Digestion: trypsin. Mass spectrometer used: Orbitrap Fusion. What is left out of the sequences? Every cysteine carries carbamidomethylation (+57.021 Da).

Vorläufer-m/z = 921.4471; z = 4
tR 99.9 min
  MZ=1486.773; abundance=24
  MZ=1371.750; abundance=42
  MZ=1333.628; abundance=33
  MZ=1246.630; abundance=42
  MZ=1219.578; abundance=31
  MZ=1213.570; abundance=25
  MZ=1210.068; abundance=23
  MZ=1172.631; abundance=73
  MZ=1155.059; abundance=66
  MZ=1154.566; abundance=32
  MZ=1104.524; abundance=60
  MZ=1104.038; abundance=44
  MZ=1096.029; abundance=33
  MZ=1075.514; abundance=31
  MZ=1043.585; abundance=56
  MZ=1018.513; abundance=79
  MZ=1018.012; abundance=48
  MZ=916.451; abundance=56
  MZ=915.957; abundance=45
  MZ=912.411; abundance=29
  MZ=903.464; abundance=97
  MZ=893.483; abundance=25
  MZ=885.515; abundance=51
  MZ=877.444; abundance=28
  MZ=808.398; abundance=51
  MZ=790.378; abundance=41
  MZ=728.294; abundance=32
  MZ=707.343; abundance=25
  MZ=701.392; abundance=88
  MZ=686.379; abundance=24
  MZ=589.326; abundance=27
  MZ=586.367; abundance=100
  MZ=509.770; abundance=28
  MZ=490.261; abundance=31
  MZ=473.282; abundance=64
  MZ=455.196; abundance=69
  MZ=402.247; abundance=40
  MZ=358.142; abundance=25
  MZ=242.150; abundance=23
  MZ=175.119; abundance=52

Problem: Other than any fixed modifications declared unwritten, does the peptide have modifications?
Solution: Negative.

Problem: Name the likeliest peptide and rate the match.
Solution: LGVENGHTLPPMETGDGFDQTDAKEGTAIDLAGAVR
Reliability: 99%

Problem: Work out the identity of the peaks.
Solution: 175.12 y1+, 242.15 int LAG, 358.14 int PME, 402.25 y4+, 455.20 int PPME, 473.28 y5+, 509.77 b10++, 586.37 y6+, 686.38 y14++, 701.39 y7+, 707.34 b7+, 790.38 b8-H2O+, 808.40 b8+, 885.52 y9+, 903.46 b9-H2O+, 915.96 y18++, 916.45 y18++ iso1, 1018.01 y20++, 1018.51 b10+, 1043.59 y11+, 1075.51 y21++, 1104.04 y22++, 1154.57 y23++, 1155.06 y23++ iso1, 1172.63 y12+, 1210.07 y24-H2O++, 1246.63 b12+, 1371.75 y14+, 1486.77 y15+